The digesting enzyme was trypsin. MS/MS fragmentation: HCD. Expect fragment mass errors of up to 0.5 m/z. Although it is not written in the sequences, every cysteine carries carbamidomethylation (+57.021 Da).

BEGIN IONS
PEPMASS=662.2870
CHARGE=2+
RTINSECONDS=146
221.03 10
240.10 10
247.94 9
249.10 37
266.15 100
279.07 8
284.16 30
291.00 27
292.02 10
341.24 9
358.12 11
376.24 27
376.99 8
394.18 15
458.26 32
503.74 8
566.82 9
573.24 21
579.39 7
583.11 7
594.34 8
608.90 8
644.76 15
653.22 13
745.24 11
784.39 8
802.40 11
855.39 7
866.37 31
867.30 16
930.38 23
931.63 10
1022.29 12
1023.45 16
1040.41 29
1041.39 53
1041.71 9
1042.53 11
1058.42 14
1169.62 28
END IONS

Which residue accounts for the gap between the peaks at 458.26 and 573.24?
Gap of 114.98 observed, consistent with residue mass 115.03 for aspartate (D).

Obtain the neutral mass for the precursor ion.
(m/z − 1.00728) × 2 = 1322.559 Da.

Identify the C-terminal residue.
The residue is lysine (K).

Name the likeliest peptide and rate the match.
{"HQQGQGDDSSHK": 0.99}

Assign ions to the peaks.
284.16 y2, 458.26 y4, 573.24 y5, 745.24 y7, 930.38 y9, 1058.42 y10, 266.15 b2, 394.18 b3, 579.39 b5, 866.37 b8, 1040.41 b10, 855.39 y8-H2O, 1041.39 y10-NH3, 249.10 b2-NH3, 1022.29 b10-H2O, 1023.45 b10-NH3, 376.24 b3-H2O or b7++, 653.22 precursor-H2O++, 867.30 b8 13C

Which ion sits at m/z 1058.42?
Peak at m/z 1058.42, assigned y10: the last 10 residues (QGQGDDSSHK), charge 1+.

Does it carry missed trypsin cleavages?
Zero.

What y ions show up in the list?
y2, y4, y5, y7, y9 and y10.